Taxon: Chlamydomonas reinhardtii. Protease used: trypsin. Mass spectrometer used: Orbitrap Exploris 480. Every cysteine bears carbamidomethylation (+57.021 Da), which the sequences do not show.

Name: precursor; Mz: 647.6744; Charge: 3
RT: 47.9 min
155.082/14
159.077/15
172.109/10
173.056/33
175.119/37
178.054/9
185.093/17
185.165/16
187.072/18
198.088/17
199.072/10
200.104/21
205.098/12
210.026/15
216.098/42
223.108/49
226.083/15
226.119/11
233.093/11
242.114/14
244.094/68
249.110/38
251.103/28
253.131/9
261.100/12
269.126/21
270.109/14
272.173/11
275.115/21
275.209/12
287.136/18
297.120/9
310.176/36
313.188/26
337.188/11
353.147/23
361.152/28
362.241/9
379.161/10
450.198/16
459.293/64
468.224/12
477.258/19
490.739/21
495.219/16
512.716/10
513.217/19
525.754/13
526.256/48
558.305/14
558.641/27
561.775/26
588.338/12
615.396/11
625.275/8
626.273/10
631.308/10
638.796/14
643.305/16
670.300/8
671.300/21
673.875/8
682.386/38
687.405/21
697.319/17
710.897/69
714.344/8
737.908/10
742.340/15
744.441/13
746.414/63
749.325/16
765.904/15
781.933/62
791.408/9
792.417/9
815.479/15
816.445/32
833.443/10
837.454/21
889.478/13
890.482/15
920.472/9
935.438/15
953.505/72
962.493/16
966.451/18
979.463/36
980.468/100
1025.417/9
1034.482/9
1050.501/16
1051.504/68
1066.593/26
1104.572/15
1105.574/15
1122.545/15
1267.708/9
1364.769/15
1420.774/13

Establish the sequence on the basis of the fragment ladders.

The neutral mass is 1940.001 Da for the 3+ precursor at m/z 647.6744.

y series read C-terminus first; origin at water plus a proton (19.018):
y2 275.209: +256.191 = maybe K + K
y3 362.241: +87.032 = S
y4 459.293: +97.052 = P
y5 588.338: +129.045 = E
y6 687.405: +99.067 = V
y7 816.445: +129.040 = E
y8 953.505: +137.060 = H
y9 1066.593: +113.088 = L/I
y ion 1420.774: +354.181 = an unassigned stretch
From the last y ion up to MH+: 520.23 = an unassigned stretch

The b ions, taken from the N-terminus, build up from a proton (1.007):
b2 251.103: +250.096 = perhaps S + Y (order unknown)
b3 379.161: +128.058 = Q
b4 450.198: +71.037 = A

From b 450.198, y 1420.774 and the neutral mass: 71.04 = A

The steps fix <gap 250.096>QAA<gap 354.181>LHEVEPS<gap 256.191>, where a mass stands for residues that they leave open. L is written for L/I.

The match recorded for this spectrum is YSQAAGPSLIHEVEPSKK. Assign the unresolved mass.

YS accounts for the 250.096 gap (calc. 250.095).
GPSL accounts for the 354.181 gap (calc. 354.190).
KK accounts for the 256.191 gap (calc. 256.190).
Total: 1940.000 Da calculated, 1940.001 Da from the precursor.

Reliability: confident
Peak labels:
ion	m/z
y8	953.505
y13(2+)	710.897
y4	459.293
y14(2+)	746.414
y15(2+)	781.933
a2	223.108
y12(2+)	682.386
y7	816.445
b3-H2O	361.152
b2	251.103
internal PSK	313.188
y9	1066.593
internal AAG	200.104
y6	687.405
y16-NH3(2+)	837.454
internal SQA-H2O	269.126
y8(2+)	477.258
internal SQA	287.136
internal HEVE	495.219
b4	450.198
internal GPS	242.114
y17(2+)	889.478
y13	1420.774
y2	275.209
y5	588.338
internal AGP	226.119
b2-H2O	233.093
y14-NH3(2+)	737.908
b3	379.161
y3	362.241
y12-NH3(2+)	673.875